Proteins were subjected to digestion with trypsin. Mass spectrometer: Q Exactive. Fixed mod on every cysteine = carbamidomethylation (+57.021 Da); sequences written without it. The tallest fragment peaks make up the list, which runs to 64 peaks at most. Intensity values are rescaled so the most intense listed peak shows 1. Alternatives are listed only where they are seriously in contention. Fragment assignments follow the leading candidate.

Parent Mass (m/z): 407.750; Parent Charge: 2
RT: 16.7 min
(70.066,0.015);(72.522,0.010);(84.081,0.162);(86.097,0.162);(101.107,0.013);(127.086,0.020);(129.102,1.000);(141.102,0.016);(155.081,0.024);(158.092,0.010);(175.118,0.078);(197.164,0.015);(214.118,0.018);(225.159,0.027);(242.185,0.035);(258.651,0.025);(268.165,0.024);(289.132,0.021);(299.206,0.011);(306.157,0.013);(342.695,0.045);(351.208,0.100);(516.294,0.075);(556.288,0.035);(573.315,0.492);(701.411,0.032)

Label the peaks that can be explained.
573.315 y5 | 86.097 immonium L/I | 84.081 immonium K-NH3 | 351.208 y6²⁺ | 175.118 y1 | 516.294 y4 | 342.695 y6-NH3²⁺ | 242.185 b2 | 556.288 y5-NH3 | 701.411 y6 | 225.159 b2-NH3 | 258.651 y4²⁺ | 268.165 internal-GPL | 155.081 internal-GP | 289.132 y2-NH3 | 127.086 internal-GP-CO | 70.066 immonium P | 306.157 y2 | 101.107 immonium K | 299.206 b3 | 158.092 y1-NH3

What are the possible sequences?
LKGPLMR [very high]

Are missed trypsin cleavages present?
Yes, 1: after K2.

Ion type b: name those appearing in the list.
b2 and b3.

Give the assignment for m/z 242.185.
It is b2 at m/z 242.185: the first 2 residues (LK), charge 1+.